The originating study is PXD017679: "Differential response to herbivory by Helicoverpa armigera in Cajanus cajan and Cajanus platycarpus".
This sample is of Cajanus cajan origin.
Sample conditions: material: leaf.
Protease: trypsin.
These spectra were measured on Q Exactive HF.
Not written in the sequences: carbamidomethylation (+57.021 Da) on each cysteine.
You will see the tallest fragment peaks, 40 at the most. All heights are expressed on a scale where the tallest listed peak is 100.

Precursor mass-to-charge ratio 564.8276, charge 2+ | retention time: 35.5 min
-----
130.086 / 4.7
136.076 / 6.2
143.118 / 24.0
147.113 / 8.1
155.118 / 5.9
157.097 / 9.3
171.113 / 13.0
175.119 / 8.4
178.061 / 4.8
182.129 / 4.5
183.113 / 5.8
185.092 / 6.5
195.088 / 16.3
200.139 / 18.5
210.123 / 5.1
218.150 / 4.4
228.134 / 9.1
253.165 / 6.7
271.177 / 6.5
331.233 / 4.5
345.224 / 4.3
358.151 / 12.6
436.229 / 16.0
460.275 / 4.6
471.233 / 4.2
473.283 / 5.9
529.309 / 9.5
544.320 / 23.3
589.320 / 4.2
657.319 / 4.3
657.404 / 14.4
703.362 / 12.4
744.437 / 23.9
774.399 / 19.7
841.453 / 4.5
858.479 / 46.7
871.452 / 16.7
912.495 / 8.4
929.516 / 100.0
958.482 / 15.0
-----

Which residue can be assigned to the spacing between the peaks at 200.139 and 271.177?
A difference of 71.038 is observed; it matches alanine (A), residue mass 71.037.

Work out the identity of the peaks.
[(175.119, "y1 +R"), (345.224, "y3 +LG"), (473.283, "y4 +Q"), (544.320, "y5 +A"), (657.404, "y6 +L"), (744.437, "y7 +S"), (858.479, "y8 +N"), (929.516, "y9 +A"), (529.309, "y10^2+ +K"), (200.139, "b2 +AK"), (271.177, "b3 +A"), (841.453, "y8-17"), (912.495, "y9-17"), (182.129, "b2-18"), (183.113, "b2-17"), (253.165, "b3-18"), (143.118, "internal-LG-28"), (171.113, "internal-LG")]

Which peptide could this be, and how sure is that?
AKANSLAQLGR - 99%

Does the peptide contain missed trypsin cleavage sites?
The enzyme failed to cut after K2, giving a count of 1.

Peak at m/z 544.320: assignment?
Assignment for m/z 544.320: y5, i.e. the last 5 residues (AQLGR), charge 1+.

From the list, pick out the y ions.
y1, y3, y4, y5, y6, y7, y8, y9 and y10.

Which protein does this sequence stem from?
Fructose-bisphosphate aldolase (KK1_007807, A0A151U740), residues 609 to 619.